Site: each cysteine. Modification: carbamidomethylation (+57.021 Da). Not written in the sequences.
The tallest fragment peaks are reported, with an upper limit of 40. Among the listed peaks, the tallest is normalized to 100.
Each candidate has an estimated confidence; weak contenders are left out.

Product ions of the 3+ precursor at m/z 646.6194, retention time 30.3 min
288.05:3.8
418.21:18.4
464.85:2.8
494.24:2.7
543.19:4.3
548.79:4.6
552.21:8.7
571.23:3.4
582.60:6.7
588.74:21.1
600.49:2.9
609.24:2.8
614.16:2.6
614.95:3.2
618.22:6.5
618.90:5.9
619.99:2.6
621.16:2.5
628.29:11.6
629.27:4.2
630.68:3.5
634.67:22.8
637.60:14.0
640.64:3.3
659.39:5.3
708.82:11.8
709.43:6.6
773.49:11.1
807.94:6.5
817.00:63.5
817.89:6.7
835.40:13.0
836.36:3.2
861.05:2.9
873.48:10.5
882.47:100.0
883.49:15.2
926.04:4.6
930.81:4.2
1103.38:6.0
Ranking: {"SSMSEVHTDEPEDFISK": "near certain, 99%"}
Elemental formula: C81H124N20O33S
Calculated mass: 1936.8360 Da
Precursor error: +0.2 ppm
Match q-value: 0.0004
Termini: one end was not made by the enzyme
Assignments:
- b(3)-H2O, 288.05
- y(7) 2+, 418.21
- b(10) 2+, 552.21
- y(15) 3+, 588.74
- y(5), 609.24
- y(11) 2+, 659.39
- y(12) 2+, 708.82
- y(13) 2+, 773.49
- y(14) 2+, 817.00
- y(7), 835.40
- y(7) isotope, 836.36
- y(15)-H2O 2+, 873.48
- y(15) 2+, 882.47
- y(16) 2+, 926.04
- b(10), 1103.38

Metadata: Recorded for this sample: run type: standard; material: synthetic tryptic peptide pool. Which instrument and fragmentation? Orbitrap Fusion ETD and CID. Fragment masses are of low resolution, good to about 0.5 m/z. No biological sample was used; the peptides were synthesised.